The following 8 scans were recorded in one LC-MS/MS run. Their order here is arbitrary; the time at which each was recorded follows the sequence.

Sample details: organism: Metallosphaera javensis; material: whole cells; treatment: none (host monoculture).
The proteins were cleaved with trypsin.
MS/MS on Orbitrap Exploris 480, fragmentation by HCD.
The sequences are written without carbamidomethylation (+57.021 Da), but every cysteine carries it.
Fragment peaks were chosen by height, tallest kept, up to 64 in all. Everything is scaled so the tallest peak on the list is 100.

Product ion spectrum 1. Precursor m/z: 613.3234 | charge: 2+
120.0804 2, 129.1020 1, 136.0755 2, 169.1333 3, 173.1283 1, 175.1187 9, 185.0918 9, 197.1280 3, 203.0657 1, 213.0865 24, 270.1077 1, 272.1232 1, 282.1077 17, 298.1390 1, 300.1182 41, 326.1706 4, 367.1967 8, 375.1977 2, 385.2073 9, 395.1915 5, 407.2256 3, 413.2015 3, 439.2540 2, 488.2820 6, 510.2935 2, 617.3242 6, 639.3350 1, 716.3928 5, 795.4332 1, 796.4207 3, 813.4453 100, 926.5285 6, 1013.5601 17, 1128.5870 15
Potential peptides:
1) PDSLPVELAER | 0.99
Interpreted peaks: y7 = 813.4453, b3 = 300.1182, b2 = 213.0865, y9 = 1013.5601, b3-H2O = 282.1077, y10 = 1128.5870, a2 = 185.0918, a4 = 385.2073, y1 = 175.1187, y4 = 488.2820, y5 = 617.3242, y8 = 926.5285, y6 = 716.3928, b4-H2O = 395.1915, PVE internal = 326.1706, PV-CO internal = 169.1333, y7-NH3 = 796.4207, y7^2+ = 407.2256, b4 = 413.2015, PV internal = 197.1280, LPVE internal = 439.2540, y3 = 375.1977, PVELA internal = 510.2935, y7-H2O = 795.4332, PVELAE internal = 639.3350, a3 = 272.1232, DS internal = 203.0657
Elution time: 58.9 minutes

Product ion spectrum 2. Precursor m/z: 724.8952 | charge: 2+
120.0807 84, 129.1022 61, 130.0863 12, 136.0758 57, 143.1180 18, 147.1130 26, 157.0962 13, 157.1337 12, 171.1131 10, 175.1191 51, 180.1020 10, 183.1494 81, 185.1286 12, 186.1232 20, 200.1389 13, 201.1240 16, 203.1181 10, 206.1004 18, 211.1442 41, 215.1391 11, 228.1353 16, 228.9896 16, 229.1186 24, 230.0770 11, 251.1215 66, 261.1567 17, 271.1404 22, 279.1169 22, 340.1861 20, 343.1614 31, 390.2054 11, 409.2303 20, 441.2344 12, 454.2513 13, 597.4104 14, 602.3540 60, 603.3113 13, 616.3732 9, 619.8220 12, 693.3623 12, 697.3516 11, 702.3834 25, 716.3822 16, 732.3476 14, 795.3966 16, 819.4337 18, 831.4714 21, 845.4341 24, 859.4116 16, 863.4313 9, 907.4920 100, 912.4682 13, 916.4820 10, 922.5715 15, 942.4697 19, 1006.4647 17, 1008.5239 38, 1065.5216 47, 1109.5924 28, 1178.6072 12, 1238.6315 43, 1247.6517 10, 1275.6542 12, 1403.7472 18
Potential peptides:
1) PIETTPLCKPHR | 0.90
Interpreted peaks: y7 = 907.4920, a2 = 183.1494, y1 = 175.1191, y10 = 1238.6315, b2 = 211.1442, y9 = 1109.5924, y3 = 409.2303, b3 = 340.1861, precursor-NH3^2+ = 716.3822, y7^2+ = 454.2513, b4 = 441.2344, y10^2+ = 619.8220, y5 = 697.3516
Elution time: 63.5 minutes

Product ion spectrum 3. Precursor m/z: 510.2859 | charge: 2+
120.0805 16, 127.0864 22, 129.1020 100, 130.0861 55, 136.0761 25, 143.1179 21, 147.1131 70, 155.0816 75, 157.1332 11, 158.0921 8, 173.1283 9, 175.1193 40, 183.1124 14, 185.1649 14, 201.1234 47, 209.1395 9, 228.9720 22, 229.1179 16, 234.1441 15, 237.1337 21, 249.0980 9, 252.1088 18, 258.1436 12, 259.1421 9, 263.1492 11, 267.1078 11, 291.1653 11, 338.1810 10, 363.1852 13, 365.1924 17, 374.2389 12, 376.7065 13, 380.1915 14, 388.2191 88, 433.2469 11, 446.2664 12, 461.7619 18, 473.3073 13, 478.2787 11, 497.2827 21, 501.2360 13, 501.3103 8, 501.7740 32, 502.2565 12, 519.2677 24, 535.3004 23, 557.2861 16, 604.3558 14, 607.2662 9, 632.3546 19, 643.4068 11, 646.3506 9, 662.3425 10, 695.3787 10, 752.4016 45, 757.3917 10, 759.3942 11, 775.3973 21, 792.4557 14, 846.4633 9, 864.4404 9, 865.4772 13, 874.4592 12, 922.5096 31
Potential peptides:
1) PGIGGHLPGSK | 0.99
Interpreted peaks: y1-H2O = 129.1020, y4 = 388.2191, b2 = 155.0816, y1 = 147.1131, y1-NH3 = 130.0861, y8 = 752.4016, precursor-NH3^2+ = 501.7740, y10 = 922.5096, b6 = 519.2677, a2 = 127.0864, b7 = 632.3546, y10^2+ = 461.7619, GGH internal = 252.1088, IGGH internal = 365.1924, y2 = 234.1441, a7 = 604.3558, y9 = 865.4772, y8^2+ = 376.7065, y9^2+ = 433.2469, y3 = 291.1653, y7 = 695.3787, y5 = 501.3103
Elution time: 22.7 minutes

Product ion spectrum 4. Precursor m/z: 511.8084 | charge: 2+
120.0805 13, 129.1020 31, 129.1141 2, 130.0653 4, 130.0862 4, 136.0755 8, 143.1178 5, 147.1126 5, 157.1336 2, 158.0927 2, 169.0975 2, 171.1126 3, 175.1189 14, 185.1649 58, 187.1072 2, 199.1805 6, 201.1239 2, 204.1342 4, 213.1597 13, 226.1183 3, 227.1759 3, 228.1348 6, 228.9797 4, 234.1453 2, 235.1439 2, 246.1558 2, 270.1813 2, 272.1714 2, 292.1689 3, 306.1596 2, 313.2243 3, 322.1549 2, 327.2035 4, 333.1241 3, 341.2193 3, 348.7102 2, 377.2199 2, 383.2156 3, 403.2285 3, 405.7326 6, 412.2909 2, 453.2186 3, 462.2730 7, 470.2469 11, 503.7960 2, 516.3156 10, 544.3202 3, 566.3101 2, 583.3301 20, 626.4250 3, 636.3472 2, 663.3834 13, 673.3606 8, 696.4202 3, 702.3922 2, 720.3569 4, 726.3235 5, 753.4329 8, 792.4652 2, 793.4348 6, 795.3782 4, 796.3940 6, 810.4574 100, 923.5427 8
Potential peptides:
1) VIGGILSHAR | 0.99
Interpreted peaks: y8 = 810.4574, a2 = 185.1649, y5 = 583.3301, y1 = 175.1189, b2 = 213.1597, y4 = 470.2469, y7 = 753.4329, y9 = 923.5427, y9^2+ = 462.2730, IL-CO internal = 199.1805, y8^2+ = 405.7326, IGG internal = 228.1348, y8-NH3 = 793.4348, IG-CO internal = 143.1178, b4 = 327.2035, y6 = 696.4202, y3 = 383.2156, IGGI internal = 341.2193, y5^2+ = 292.1689, IL internal = 227.1759, IG internal = 171.1126, y4-NH3 = 453.2186, y1-NH3 = 158.0927, b3 = 270.1813, y5-NH3 = 566.3101, y2 = 246.1558, y7^2+ = 377.2199, imm R = 129.1141, LS internal = 201.1239, y6^2+ = 348.7102
Elution time: 36.8 minutes

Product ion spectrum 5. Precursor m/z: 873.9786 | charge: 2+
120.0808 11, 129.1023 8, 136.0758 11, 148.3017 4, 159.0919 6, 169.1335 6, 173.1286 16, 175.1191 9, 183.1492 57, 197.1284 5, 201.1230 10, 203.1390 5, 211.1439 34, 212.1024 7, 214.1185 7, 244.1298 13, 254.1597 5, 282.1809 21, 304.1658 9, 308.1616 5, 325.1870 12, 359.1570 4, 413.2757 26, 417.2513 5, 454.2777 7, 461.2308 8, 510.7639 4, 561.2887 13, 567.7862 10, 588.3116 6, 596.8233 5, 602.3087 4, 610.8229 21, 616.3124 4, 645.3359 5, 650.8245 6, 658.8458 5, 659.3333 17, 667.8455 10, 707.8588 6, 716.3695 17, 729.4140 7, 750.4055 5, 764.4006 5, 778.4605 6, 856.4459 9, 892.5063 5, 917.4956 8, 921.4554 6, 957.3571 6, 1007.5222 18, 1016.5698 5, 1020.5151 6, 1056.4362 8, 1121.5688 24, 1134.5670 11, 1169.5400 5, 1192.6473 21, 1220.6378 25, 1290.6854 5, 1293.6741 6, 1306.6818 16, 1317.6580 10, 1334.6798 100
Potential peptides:
1) SLPRPNINDNVNPIAL | 0.99
Interpreted peaks: b12 = 1334.6798, LP-CO internal = 183.1492, LP internal = 211.1439, y4 = 413.2757, b11 = 1220.6378, b10 = 1121.5688, PIA internal = 282.1809, b11^2+ = 610.8229, a11 = 1192.6473, b9 = 1007.5222, b13^2+ = 716.3695, b12-NH3^2+ = 659.3333, a2 = 173.1286, a12 = 1306.6818, b10^2+ = 561.2887, PNI internal = 325.1870, b2 = 201.1230, b12^2+ = 667.8455, b12-NH3 = 1317.6580, b4 = 454.2777, PN internal = 212.1024, NV internal = 214.1185, y12 = 1293.6741, b7 = 778.4605, b13-NH3^2+ = 707.8588, PR internal = 254.1597, y2 = 203.1390, b8 = 892.5063, b14-NH3^2+ = 764.4006, b11-NH3^2+ = 602.3087
Elution time: 59.2 minutes

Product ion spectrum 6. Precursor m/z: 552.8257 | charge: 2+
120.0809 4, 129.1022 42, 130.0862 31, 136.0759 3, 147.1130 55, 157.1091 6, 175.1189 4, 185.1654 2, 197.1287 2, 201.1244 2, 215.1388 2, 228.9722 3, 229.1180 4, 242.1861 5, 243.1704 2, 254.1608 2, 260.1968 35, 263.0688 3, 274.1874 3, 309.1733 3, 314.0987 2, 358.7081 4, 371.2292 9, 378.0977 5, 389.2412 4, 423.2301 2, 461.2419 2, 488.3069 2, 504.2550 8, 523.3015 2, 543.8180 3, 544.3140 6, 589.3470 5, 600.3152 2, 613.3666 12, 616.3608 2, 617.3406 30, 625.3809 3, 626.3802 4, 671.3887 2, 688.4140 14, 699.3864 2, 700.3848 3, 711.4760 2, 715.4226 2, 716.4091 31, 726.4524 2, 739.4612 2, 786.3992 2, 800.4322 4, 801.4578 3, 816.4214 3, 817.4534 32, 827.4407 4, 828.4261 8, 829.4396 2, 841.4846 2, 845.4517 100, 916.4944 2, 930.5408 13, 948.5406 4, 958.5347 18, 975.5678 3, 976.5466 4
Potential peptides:
1) RPSYLVELK | 0.99
Interpreted peaks: b7 = 845.4517, y1 = 147.1130, y1-H2O = 129.1022, y2 = 260.1968, a7 = 817.4534, b6 = 716.4091, y1-NH3 = 130.0862, b5 = 617.3406, b8 = 958.5347, a6 = 688.4140, a8 = 930.5408, y3-H2O = 371.2292, b7-NH3 = 828.4261, b4 = 504.2550, precursor-NH3^2+ = 544.3140, a5 = 589.3470, y2-H2O = 242.1861, VE internal = 229.1180, y3 = 389.2412, y8 = 948.5406, b6^2+ = 358.7081, b7-H2O = 827.4407, precursor-H2O^2+ = 543.8180, imm Y = 136.0759, b5^2+ = 309.1733, VE-CO internal = 201.1244, b6-NH3 = 699.3864, y4 = 488.3069, b5-NH3 = 600.3152, y2-NH3 = 243.1704, b2 = 254.1608, b7^2+ = 423.2301, PSYL internal = 461.2419
Elution time: 43.8 minutes

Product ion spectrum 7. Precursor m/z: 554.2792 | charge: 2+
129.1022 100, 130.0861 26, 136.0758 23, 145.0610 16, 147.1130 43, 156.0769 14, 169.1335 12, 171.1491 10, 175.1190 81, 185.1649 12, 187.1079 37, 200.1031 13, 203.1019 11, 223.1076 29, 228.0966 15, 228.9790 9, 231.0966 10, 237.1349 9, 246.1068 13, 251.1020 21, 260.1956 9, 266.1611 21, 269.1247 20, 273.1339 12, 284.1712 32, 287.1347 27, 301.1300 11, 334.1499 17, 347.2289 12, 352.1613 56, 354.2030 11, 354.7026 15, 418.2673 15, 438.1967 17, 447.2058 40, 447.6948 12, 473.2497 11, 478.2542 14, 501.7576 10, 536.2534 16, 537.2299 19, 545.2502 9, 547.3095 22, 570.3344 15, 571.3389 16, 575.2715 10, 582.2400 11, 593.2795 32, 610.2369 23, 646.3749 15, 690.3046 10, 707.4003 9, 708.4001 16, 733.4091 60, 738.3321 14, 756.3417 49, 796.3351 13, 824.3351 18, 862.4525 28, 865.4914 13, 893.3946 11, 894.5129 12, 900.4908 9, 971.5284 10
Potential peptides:
1) SGTESVEASLK | 0.99
Interpreted peaks: y1-H2O = 129.1022, y7 = 733.4091, y1 = 147.1130, y8 = 862.4525, y1-NH3 = 130.0861, y5 = 547.3095, b2 = 145.0610, b3-H2O = 228.0966, y6 = 646.3749, y4 = 418.2673, b3 = 246.1068, y3 = 347.2289, y9-H2O^2+ = 473.2497, y10-H2O^2+ = 501.7576, y2 = 260.1956
Elution time: 26.2 minutes

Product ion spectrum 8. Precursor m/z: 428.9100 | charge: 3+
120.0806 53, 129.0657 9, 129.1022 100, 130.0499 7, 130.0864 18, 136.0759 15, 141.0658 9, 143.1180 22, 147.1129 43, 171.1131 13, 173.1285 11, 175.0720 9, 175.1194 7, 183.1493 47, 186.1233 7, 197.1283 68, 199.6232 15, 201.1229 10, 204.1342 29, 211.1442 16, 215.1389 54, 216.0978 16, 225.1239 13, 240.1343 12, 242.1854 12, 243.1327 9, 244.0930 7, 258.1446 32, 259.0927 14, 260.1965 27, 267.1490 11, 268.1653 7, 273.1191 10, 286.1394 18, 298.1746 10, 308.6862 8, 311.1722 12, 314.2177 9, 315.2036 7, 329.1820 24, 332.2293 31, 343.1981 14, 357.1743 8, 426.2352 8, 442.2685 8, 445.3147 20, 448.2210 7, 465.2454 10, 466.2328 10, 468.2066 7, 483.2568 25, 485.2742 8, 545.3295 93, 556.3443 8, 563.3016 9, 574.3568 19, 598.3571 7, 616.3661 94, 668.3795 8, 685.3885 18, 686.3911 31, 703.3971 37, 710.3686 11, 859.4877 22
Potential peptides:
1) PLSQGVEEIKGK | 0.99
Interpreted peaks: y1-H2O = 129.1022, a2 = 183.1493, y1 = 147.1129, y6 = 703.3971, y3 = 332.2293, y2 = 204.1342, b5 = 483.2568, LSQ internal = 329.1820, y8 = 859.4877, y4 = 445.3147, y5 = 574.3568, y1-NH3 = 130.0864, y6-H2O = 685.3885, GVE internal = 286.1394, b2 = 211.1442, y6-H2O^2+ = 343.1981, LSQ-H2O internal = 311.1722, b3 = 298.1746, b5-H2O = 465.2454, SQG internal = 273.1191, b5-NH3 = 466.2328, y3-H2O = 314.2177, y5-H2O = 556.3443, b4 = 426.2352, y9-H2O^2+ = 485.2742, y3-NH3 = 315.2036, y2-H2O = 186.1233
Elution time: 36.8 minutes